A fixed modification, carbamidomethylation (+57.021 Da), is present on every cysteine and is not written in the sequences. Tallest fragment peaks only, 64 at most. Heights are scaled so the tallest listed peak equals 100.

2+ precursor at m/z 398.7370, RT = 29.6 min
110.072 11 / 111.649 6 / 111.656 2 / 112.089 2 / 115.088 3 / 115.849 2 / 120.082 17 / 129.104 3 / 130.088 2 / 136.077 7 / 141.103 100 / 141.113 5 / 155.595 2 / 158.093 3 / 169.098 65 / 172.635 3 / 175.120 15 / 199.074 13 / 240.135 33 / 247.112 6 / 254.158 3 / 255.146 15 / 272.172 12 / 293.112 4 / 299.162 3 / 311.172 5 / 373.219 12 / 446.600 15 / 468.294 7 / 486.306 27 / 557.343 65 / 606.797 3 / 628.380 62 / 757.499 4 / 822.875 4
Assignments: y(1) +R 175.12 | y(2) +P 272.17 | y(3) +T 373.22 | y(4) +L 486.31 | y(5) +A 557.34 | y(6) +A 628.38 | b(2) +AP 169.10 | b(3) +A 240.14 | b(4) +A 311.17 | y(1)-NH3 158.09 | y(2)-NH3 255.15 | y(4)-H2O 468.29 | a(2) 141.10 | immonium R-NH3 112.09
Call: APAALTPR [99%]
PTMs: none | Chemical formula: C35H61N11O10 | Theoretical neutral mass: 795.4603 Da | Precursor mass error: -1.1 ppm | Matched intensity: 78% | Measured neutral mass: 795.459 Da | Order not shown by the fragments: A1-P2

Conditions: Source organism: Homo sapiens. Tandem mass spectra were obtained by HCD.